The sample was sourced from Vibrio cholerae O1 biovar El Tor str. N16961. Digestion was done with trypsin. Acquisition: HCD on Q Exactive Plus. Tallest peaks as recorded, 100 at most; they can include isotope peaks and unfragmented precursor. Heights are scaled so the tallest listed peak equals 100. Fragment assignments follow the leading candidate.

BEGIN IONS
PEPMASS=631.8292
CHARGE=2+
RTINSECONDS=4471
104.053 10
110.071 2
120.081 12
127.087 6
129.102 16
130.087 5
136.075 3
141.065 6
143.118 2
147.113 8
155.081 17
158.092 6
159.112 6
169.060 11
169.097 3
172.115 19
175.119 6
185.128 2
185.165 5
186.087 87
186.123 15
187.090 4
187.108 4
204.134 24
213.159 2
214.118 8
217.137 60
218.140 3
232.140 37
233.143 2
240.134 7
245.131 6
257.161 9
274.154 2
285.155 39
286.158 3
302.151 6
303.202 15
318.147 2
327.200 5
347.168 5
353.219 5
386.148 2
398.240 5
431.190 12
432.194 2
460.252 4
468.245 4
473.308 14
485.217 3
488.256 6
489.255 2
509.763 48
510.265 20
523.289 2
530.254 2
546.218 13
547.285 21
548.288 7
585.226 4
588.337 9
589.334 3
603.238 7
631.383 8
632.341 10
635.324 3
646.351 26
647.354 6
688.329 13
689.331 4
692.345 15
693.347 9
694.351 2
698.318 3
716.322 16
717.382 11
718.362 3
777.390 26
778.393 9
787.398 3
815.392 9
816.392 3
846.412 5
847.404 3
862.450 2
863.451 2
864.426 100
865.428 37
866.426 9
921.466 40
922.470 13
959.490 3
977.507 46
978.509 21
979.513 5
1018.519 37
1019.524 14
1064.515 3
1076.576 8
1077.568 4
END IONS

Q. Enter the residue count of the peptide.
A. 12 residues long.

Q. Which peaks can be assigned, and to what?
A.
y1 +K 147.113
y2 +G 204.134
y3 +V 303.202
y5 +GI 473.308
y6 +D 588.337
y7 +E 717.382
y9 +GF 921.466
y10 +P 1018.519
y10^2 509.763
b2 +MI 245.131
y1-18 129.102
y1-17 130.087
y2-18 186.123
y2-17 187.108
a2 217.137
internal-PGF 302.151
internal-GIVG 327.200
internal-PGFE 431.190
internal-PGFED 546.218
internal-PGFEDG 603.238
imm M 104.053
imm F 120.081
a2 isotope 218.140
internal-PGFE isotope 432.194
y10^2 isotope 510.265
y9 isotope 922.470
y10 isotope 1019.524

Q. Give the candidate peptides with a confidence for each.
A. MIPGFEDGIVGK - 98%
Probable second peptide in the scan: ANVLSMVSIDGR, 2+, precursor 631.33. Ions: y1 175.119, b2 186.087, y2 232.140, b3 285.155, y3 347.168, b4 398.240, y4 460.252, y5 547.285, y6 646.351, y7 777.390, y8 864.426, y9 977.507, y10 1076.576